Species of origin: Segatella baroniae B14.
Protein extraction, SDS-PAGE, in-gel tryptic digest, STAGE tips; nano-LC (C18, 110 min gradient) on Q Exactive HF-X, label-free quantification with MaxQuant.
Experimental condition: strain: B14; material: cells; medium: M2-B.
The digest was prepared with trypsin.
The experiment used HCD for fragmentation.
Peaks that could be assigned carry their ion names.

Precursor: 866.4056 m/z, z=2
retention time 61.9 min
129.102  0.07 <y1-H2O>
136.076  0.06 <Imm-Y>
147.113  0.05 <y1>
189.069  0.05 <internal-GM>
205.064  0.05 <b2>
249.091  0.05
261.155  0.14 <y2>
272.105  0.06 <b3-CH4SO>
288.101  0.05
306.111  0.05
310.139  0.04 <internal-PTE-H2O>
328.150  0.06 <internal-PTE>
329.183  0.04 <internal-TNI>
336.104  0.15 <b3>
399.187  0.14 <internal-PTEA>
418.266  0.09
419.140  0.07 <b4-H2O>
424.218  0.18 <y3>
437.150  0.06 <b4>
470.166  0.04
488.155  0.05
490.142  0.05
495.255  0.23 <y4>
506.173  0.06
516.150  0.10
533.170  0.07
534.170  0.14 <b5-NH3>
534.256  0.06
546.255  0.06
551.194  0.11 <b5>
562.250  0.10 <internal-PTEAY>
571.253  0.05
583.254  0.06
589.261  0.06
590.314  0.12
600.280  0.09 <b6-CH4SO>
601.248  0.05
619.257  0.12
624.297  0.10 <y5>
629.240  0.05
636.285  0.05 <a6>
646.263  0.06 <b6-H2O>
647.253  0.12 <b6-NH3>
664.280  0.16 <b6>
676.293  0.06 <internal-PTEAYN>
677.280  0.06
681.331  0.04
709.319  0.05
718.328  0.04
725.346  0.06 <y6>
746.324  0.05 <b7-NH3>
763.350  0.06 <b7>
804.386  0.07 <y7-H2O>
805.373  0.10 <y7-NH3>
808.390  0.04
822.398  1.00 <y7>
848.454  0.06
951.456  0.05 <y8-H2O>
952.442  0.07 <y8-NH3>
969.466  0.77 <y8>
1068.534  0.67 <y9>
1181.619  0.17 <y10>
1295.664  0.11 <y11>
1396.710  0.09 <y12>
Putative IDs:
#1 M(+15.99)GMTNIVFPTEAYNK, 50%
#2 MGM(+15.99)TNIVFPTEAYNK, 45%
These differ only in where the modification sits.
Species: Segatella baroniae
Neutral mass: 1730.797 Da